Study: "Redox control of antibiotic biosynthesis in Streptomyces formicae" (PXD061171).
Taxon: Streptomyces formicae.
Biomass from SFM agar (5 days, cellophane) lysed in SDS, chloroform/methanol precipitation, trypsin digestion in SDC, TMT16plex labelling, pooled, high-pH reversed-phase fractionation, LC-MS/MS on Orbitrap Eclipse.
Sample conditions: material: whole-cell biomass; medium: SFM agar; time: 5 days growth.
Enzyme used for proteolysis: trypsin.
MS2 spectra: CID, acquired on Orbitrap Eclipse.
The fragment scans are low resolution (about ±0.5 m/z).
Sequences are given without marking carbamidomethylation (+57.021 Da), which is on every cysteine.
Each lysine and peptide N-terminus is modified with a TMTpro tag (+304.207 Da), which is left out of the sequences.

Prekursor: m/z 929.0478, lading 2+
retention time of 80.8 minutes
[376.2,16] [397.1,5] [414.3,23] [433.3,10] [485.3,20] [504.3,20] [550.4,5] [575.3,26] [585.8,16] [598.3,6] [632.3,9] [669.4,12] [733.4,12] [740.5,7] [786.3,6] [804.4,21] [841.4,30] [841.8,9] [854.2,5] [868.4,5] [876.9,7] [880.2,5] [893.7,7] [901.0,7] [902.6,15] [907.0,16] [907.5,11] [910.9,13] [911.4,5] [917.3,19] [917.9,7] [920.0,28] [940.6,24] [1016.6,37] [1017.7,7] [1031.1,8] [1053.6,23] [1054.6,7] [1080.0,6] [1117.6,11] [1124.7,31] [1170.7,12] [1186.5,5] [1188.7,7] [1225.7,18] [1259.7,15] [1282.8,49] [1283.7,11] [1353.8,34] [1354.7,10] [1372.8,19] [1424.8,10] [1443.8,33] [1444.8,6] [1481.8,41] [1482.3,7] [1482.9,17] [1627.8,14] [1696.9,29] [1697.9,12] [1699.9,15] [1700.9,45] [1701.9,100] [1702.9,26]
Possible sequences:
1. AGAAGTALVTAALAPAAR (0.99)
Modified residues: only the fixed ones | Molecular formula: C75[13C]7H142N22[15N]2O24 | Calculated mass: 1856.0804 Da | Intensity explained: 60% | Backbone bonds with an ion: 14 of 17 | Species: Streptomyces formicae | Precursor neutral mass: 1856.081 Da | Order not shown by the fragments: P15-R18
Fragment matches: b1 376.2, y4-NH3 397.1, y4 414.3, b2 433.3, y5 485.3, b3 504.3, b4 575.3, y6 598.3, b5 632.3, y7 669.4, b6 733.4, y8 740.5, b7-H2O 786.3, b7 804.4, y9 841.4, parent-H2O²⁺ 920.0, y10 940.6, b9 1016.6, b9 isotope 1017.7, y11 1053.6, y11 isotope 1054.6, b10 1117.6, y12 1124.7, b11-H2O 1170.7, b11 1188.7, y13 1225.7, b12 1259.7, y14 1282.8, y14 isotope 1283.7, y15 1353.8, y15 isotope 1354.7, b13 1372.8, y16 1424.8, b14 1443.8, b14 isotope 1444.8, y17 1481.8